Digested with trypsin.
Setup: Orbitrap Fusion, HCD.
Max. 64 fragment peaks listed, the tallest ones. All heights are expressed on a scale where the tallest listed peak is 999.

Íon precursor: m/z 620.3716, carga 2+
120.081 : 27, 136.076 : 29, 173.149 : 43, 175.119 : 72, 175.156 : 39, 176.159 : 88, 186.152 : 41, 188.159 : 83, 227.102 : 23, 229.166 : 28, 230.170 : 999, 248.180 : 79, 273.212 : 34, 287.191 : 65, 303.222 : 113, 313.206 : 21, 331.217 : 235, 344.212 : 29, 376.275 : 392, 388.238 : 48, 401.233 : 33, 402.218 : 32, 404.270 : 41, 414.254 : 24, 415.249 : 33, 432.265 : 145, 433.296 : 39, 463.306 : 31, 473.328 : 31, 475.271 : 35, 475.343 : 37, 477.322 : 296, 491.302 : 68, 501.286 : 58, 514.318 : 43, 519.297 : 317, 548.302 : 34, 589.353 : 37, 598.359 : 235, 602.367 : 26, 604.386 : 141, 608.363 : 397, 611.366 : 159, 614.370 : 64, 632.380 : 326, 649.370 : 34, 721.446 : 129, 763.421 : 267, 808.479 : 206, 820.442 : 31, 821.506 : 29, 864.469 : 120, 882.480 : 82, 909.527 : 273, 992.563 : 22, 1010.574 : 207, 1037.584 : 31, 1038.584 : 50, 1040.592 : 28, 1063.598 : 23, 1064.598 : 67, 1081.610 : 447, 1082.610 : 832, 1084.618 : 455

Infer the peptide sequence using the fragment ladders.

From precursor m/z 620.3716 and charge 2+, the neutral mass comes to 1238.729 Da.

Beginning at water plus a proton (19.018), read the y ions from the C-terminus:
y1 376.275: +357.257 = K(+229.16)
y2 477.322: +101.047 = T
y3 608.363: +131.041 = M
y4 721.446: +113.083 = L/I
y5 808.479: +87.033 = S
y6 909.527: +101.048 = T
What is left from the last y ion to MH+: 330.21 = T with the terminal +229.16

b series, read from the N-terminus, starting from a proton (1.007):
b1 331.217: +330.210 = T with the terminal +229.16
b2 432.265: +101.048 = T
b3 519.297: +87.032 = S
b4 632.380: +113.083 = L/I
b5 763.421: +131.041 = M
b6 864.469: +101.048 = T
End of the b ladder to MH+ - H2O: 357.26 = K(+229.16)

[TMT6plex]-TTSIMTK[TMT6plex] matches; calculated mass 1238.731 Da. Note that the steps do not separate L from I.

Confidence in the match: 99%
Fragment assignments: 230.170 -> cleaved tag | 303.222 -> a1 | 331.217 -> b1 | 376.275 -> y1 | 404.270 -> a2 | 414.254 -> b2-H2O | 432.265 -> b2 | 477.322 -> y2 | 491.302 -> a3 | 501.286 -> b3-H2O | 519.297 -> b3 | 604.386 -> a4 | 608.363 -> y3 | 611.366 -> prec-H2O 2+ | 614.370 -> b4-H2O | 632.380 -> b4 | 721.446 -> y4 | 763.421 -> b5 | 808.479 -> y5 | 864.469 -> b6 | 909.527 -> y6